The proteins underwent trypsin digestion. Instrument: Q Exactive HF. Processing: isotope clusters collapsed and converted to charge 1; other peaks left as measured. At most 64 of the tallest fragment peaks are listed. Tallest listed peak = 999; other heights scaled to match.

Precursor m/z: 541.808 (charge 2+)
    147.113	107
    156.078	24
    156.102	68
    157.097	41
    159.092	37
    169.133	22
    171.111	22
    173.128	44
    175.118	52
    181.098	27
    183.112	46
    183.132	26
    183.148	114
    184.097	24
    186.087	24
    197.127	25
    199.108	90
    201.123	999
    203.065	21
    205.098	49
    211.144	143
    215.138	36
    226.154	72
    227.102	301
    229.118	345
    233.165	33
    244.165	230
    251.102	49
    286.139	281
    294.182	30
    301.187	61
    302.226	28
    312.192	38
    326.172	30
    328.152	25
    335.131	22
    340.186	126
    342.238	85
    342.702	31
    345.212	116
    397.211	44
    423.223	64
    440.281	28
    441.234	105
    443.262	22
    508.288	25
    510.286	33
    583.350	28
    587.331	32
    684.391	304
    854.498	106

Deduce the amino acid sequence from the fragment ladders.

For precursor m/z 541.808 and charge 2+: neutral mass 1081.601 Da.

With water plus a proton (19.018) as the starting point, the y ladder from the C-terminus reads:
y1 147.113: +128.095 = K
y2 244.165: +97.052 = P
y3 345.212: +101.047 = T
y5 587.331: +242.119 = a gap (could be E + L/I, or K + N, or N + Q, in either order)
y6 684.391: +97.060 = P
y8 854.498: +170.107 = a gap (could be A + V, or G + L/I, in either order)
From: last y ion; to: whole peptide (MH+); difference: 228.11 = a gap (could be D + L/I, or E + V, or M + P, in either order)

Beginning at a proton (1.007), read the b ions from the N-terminus:
b2 229.118: +228.111 = a gap (could be D + L/I, or E + V, or M + P, in either order)
b3 286.139: +57.021 = G

The complement of y 684.391 lies 113.09 from b 286.139: L/I

So far the sequence reads <gap 228.111>GLP<gap 242.119>TPK, with masses in place of the unread parts. Any L could be I.

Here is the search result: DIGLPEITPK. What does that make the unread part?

228.111 Da is DI, whose residues add up to 228.111.
242.119 Da is EI, whose residues add up to 242.127.
Calculated mass 1081.602 Da; observed 1081.601 Da.

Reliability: confident, 99%
Labelled peaks:
* 147.113 = y1
* 171.111 = int. IG
* 181.098 = int. TP-H2O
* 183.148 = int. LP-CO
* 197.127 = int. IT-H2O
* 199.108 = int. TP
* 201.123 = a2
* 211.144 = int. LP
* 215.138 = int. IT
* 226.154 = y2-H2O
* 227.102 = int. PE
* 229.118 = b2
* 244.165 = y2
* 286.139 = b3
* 294.182 = int. ITP-H2O
* 312.192 = int. ITP
* 340.186 = int. LPE
* 342.702 = y6++
* 345.212 = y3
* 397.211 = int. GLPE
* 440.281 = y4-H2O
* 441.234 = int. PEIT
* 587.331 = y5
* 684.391 = y6
* 854.498 = y8